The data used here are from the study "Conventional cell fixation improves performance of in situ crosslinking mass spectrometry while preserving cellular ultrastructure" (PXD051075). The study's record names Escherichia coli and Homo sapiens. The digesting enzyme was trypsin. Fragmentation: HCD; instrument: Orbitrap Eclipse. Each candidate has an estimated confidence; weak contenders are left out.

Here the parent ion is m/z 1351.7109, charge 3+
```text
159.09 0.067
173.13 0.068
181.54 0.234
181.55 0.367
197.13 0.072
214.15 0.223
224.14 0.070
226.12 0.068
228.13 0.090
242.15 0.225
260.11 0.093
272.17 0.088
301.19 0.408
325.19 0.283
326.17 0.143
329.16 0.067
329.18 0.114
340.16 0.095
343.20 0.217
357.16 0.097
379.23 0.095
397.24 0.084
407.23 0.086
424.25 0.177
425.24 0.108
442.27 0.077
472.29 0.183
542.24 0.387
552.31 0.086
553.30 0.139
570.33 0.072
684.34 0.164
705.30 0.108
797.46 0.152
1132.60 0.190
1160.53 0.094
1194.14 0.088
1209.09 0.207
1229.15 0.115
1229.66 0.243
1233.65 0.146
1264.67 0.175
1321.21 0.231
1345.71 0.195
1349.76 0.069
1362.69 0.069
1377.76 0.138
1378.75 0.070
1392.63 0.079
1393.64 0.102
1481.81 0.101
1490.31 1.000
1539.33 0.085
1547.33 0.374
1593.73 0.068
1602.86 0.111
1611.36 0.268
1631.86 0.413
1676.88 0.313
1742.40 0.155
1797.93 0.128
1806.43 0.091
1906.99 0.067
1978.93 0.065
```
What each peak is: y2 at 272.17, y4 at 472.29, y10 at 1132.60, y11 at 1233.65, y12 at 1362.69, y15 at 1631.86, y22^2+ at 1229.15, y23^2+ at 1264.67, y24^2+ at 1321.21, y25^2+ at 1377.76, y27^2+ at 1490.31, y28^2+ at 1547.33, y29^2+ at 1611.36, y30^2+ at 1676.88, y31^2+ at 1742.40, y32^2+ at 1806.43, b2 at 242.15, b3 at 343.20, b4 at 442.27, b5 at 570.33, y4-17^2+ at 228.13, y27-17^2+ at 1481.81, y29-17^2+ at 1602.86, y32-17^2+ at 1797.93, b2-18 at 224.14, b3-18 at 325.19, b3-17 at 326.17, b4-18 at 424.25, b4-17 at 425.24, b5-18 at 552.31, b5-17 at 553.30, b6-17 at 684.34, a2 at 214.15, precursor-18^3+ at 1345.71, int(PQ) at 226.12, int(QM) at 260.11, int(TVQ) at 329.18, int(QNP) at 340.16, y22^2+ iso1 at 1229.66
Putative peptide: QLTVQMMQNPQILAALQERLDGLVETPTGYIESLPR [99%]
Modifications: none
Formula: C177H294N48O56S2
Theoretical neutral mass: 4052.1075 Da
Precursor error: +0.8 ppm
Protein's organism: Homo sapiens
Residues whose order the peaks leave open: Q1-L2, P10-Q11, A15-D21, G22-V24, P27-E32, S33-L34, P35-R36